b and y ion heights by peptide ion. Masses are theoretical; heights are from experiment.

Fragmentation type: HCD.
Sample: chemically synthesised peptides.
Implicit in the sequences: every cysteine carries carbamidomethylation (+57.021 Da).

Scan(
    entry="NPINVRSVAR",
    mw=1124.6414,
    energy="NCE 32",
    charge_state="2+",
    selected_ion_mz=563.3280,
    peakList=[
    (175.119,999,"y1+"),
    (212.103,107,"b2+"),
    (246.156,87,"y2+"),
    (325.187,309,"b3+"),
    (401.238,96,"y7++"),
    (432.257,156,"y4+"),
    (439.230,74,"b4+"),
    (506.307,468,"y9++"),
    (538.298,77,"b5+"),
    (588.358,74,"y5+"),
    (694.399,106,"b6+"),
    (801.469,110,"y7+"),
    (880.500,85,"b8+"),
    (951.537,577,"b9+")
]
)

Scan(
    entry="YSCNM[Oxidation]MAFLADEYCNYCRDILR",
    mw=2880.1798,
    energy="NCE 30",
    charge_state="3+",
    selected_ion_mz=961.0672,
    peakList=[
    (175.119,294,"y1+"),
    (251.103,107,"b2+"),
    (401.287,193,"y3+"),
    (411.133,53,"b3+"),
    (525.176,91,"b4+"),
    (716.827,189,"y10++"),
    (781.348,496,"y11++"),
    (838.861,180,"y12++"),
    (874.380,528,"y13++"),
    (930.922,602,"y14++"),
    (1004.456,999,"y15++"),
    (1039.975,990,"y16++"),
    (1105.495,604,"y17++"),
    (1179.013,218,"y18++"),
    (1236.034,197,"y19++"),
    (1316.049,78,"y20++")
]
)

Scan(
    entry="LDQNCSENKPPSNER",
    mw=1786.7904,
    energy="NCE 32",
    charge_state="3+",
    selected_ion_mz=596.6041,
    peakList=[
    (175.119,45,"y1+"),
    (229.118,202,"b2+"),
    (301.648,32,"y5++"),
    (304.162,26,"y2+"),
    (350.175,386,"y6++"),
    (357.177,61,"b3+"),
    (414.222,55,"y7++"),
    (418.204,10,"y3+"),
    (471.244,73,"y8++"),
    (505.237,32,"y4+"),
    (535.765,43,"y9++"),
    (579.281,155,"y10++"),
    (602.289,300,"y5+"),
    (631.250,20,"b5+"),
    (659.296,218,"y11++"),
    (699.342,999,"y6+"),
    (716.318,404,"y12++"),
    (780.347,301,"y13++"),
    (827.437,45,"y7+"),
    (837.860,580,"y14++"),
    (941.480,44,"y8+"),
    (1070.522,20,"y9+"),
    (1157.555,26,"y10+")
]
)

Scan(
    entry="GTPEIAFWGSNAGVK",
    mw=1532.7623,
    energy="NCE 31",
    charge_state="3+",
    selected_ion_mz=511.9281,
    peakList=[
    (147.113,161,"y1+"),
    (159.076,266,"b2+"),
    (246.181,31,"y2+"),
    (303.203,77,"y3+"),
    (374.240,142,"y4+"),
    (409.711,30,"y8++"),
    (483.246,44,"y9++"),
    (488.283,27,"y5+"),
    (498.256,29,"b5+"),
    (569.293,48,"b6+"),
    (575.306,81,"y11++"),
    (575.315,81,"y6+"),
    (632.336,999,"y7+"),
    (688.354,55,"y13++"),
    (716.361,48,"b7+"),
    (818.416,429,"y8+"),
    (965.484,161,"y9+"),
    (1036.521,130,"y10+"),
    (1149.605,60,"y11+"),
    (1278.648,12,"y12+")
]
)